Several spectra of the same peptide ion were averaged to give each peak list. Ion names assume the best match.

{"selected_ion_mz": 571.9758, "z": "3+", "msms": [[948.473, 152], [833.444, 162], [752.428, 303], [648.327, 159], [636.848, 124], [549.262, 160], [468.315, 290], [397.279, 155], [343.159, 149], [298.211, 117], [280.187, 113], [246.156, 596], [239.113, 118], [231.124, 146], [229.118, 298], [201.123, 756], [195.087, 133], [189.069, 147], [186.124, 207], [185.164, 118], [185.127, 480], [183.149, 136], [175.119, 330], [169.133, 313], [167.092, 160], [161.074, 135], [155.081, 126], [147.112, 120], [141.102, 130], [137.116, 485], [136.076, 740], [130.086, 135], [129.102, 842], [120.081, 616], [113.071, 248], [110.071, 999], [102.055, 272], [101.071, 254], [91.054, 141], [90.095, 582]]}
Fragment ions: 175.119 [y1], 246.156 [y2], 549.262 [y5], 648.327 [y6], 833.444 [y8], 948.473 [y9], 636.848 [y12(2+)], 229.118 [b2], 343.159 [b3], 201.123 [a2]
Putative peptide: DLNVPVKDGKVTSDAR 99%
Backbone bonds with an ion: 9 of 15

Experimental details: The sample originates from Escherichia coli. Fragment ions were generated by HCD.